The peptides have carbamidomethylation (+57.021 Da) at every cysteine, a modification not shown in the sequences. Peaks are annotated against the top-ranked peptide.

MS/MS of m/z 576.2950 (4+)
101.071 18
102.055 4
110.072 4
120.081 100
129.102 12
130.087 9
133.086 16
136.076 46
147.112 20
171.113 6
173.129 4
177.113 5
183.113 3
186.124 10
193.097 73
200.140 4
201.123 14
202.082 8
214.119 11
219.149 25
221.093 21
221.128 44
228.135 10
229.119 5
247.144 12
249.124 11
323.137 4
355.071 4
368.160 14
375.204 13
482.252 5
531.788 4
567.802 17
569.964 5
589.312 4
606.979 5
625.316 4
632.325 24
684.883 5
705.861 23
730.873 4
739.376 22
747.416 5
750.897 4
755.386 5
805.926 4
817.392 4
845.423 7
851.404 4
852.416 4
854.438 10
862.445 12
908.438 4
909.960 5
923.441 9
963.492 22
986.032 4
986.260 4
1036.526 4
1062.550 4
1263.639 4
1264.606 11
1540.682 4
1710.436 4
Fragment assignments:
ion	m/z
Q immonium	101.071
E immonium	102.055
F immonium	120.081
y1-18	129.102
y1-17	130.087
Y immonium	136.076
y1	147.112
int NV-28	186.124
a2	193.097
y2-18	200.140
y2-17	201.123
int SN	202.082
int NV	214.119
int FV-28	219.149
b2	221.093
int VQ	228.135
int FV	247.144
b3	368.160
int FVQ	375.204
y8^2+	482.252
y9^2+	531.788
y15^3+	569.964
y11^2+	632.325
y12^2+	705.861
y6	747.416
y13^2+	755.386
y14^2+	805.926
y7-17	845.423
y15^2+	854.438
y7	862.445
y16-17^2+	909.960
y8	963.492
y9	1062.550
y11	1263.639
Putative peptide: GYFVQPTVFSNVTDEMRIAK
ID confidence: 99%
Mass error: +2.0 ppm
Explained intensity: 72%
Protein: Aldehyde dehydrogenase 1A1 (ALDH1A1, P00352)
Organism: Homo sapiens

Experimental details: Biological source: Homo sapiens. Sample conditions: method: Q Exactive, LC-MS/MS. Peptides were produced with trypsin as the protease. How were the ions fragmented? By HCD.